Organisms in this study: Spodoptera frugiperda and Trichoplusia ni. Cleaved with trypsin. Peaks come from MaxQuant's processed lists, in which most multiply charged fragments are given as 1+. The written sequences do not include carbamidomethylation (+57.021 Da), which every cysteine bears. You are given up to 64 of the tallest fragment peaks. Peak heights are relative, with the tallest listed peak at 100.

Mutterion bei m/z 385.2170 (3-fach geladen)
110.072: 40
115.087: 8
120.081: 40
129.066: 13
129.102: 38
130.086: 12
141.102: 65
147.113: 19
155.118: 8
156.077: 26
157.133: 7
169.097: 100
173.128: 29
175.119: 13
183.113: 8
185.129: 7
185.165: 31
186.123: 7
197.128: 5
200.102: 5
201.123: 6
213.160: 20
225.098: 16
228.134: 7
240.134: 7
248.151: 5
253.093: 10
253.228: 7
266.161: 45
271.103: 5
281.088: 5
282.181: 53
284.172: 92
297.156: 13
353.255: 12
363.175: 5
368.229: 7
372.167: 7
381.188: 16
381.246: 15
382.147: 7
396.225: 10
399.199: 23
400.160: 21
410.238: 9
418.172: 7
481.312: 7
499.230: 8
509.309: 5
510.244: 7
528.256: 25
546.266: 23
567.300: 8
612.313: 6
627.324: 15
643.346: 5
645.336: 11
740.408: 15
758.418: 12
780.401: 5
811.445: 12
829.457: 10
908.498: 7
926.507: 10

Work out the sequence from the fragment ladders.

The precursor at m/z 385.2170, charge 3+, has a neutral mass of 1152.629 Da.

From a start of water plus a proton (19.018), the y ions read from the C-terminal end:
y1 147.113: +128.095 = K
y2 284.172: +137.059 = H
y3 399.199: +115.027 = possibly D
y4 546.266: +147.067 = F
y5 645.336: +99.070 = V
y6 758.418: +113.082 = L/I
y7 829.457: +71.039 = A
y8 926.507: +97.050 = P
Between the last y ion and the whole peptide (MH+): 227.13 = possibly A + R, or L/I + N, or Q + V (order not shown)

b ladder, read from the N-terminal end, beginning with a proton (1.007):
b(n) 129.066: +128.059 = possibly Q, or A + G (order not shown)
b(n) 228.134: +99.068 = V
b(n) 396.225: +168.091 = possibly A + P (order not shown)
b(n) 509.309: +113.084 = L/I

So far the sequence reads (128.059 Da)VPALVF(115.027 Da)HK, with masses in place of the unread parts. L = Leu or Ile.

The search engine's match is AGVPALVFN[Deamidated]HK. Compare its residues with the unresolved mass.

- AG: calculated 128.059, observed 128.059
- N[Deamidated]: calculated 115.027, observed 115.027
Its calculated mass is 1152.629 Da, and the precursor gives 1152.629.

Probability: 99%
Peak assignments:
- 110.07: imm. H
- 120.08: imm. F
- 129.07: b2
- 129.10: y1-H2O
- 130.09: y1-NH3
- 147.11: y1
- 200.10: y3++
- 228.13: b3
- 266.16: y2-H2O
- 282.18: int(PAL)
- 284.17: y2
- 368.23: a5
- 381.19: y3-H2O
- 396.23: b5
- 399.20: y3
- 400.16: int(FN[Deamidated]H)
- 481.31: a6
- 499.23: int(VFN[Deamidated]H)
- 509.31: b6
- 528.26: y4-H2O
- 546.27: y4
- 643.35: int(PALVFN[Deamidated])
- 645.34: y5
- 758.42: y6
- 829.46: y7
- 926.51: y8